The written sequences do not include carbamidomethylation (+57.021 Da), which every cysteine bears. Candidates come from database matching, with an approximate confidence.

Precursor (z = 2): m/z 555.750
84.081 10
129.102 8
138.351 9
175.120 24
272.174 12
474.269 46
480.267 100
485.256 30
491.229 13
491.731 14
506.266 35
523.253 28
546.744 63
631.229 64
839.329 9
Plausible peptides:
1) ERDDDHAPR (very strong)
Molecular formula: C43H67N17O18 | Calculated mass: 1109.4850 Da | Protein match: Spectrin beta chain (A0A7M7QFM0) | Order taken from the database: R2-D5, H6-A7
Peak assignments:
y4: 480.27
b5: 631.23
precursor-H2O^2: 546.74
y1: 175.12
y8^2 isotope: 491.73
y8^2: 491.23
y2: 272.17
b7: 839.33

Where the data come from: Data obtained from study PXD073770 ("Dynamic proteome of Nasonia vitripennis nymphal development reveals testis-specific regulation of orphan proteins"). The analysed material came from Nasonia vitripennis. Protease used: trypsin. Instrument | Q Exactive HF.